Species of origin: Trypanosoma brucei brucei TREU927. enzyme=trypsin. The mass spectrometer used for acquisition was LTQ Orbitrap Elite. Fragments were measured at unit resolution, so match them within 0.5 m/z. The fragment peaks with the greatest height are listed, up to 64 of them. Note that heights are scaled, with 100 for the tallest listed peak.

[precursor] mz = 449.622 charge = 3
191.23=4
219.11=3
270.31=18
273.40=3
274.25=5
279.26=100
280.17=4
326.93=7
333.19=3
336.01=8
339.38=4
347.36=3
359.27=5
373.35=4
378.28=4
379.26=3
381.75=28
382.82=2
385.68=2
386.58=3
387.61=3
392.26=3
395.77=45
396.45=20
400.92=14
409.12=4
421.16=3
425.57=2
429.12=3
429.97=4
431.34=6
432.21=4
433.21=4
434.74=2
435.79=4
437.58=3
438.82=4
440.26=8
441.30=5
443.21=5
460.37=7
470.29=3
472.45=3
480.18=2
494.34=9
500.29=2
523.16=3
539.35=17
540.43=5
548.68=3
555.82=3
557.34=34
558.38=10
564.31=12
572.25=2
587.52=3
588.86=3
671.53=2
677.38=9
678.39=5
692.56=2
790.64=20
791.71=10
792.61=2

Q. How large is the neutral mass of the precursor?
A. By the relation M = (m/z − 1.00728) × 3, M is 1345.844 Da.

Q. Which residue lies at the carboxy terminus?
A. Arginine [R].

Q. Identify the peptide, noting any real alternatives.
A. {"LVHTILLPSVVR": 0.99}

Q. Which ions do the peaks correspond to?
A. 274.25: y(2); 279.26: y(5) 2+; 373.35: y(3); 395.77: b(7) 2+; 440.26: y(8)-NH3 2+ or y(8)-H2O 2+; 460.37: y(4); 539.35: y(5)-H2O; 557.34: y(5); 558.38: y(5) isotope; 564.31: b(5); 677.38: b(6); 678.39: b(6) isotope; 790.64: b(7); 791.71: b(7) isotope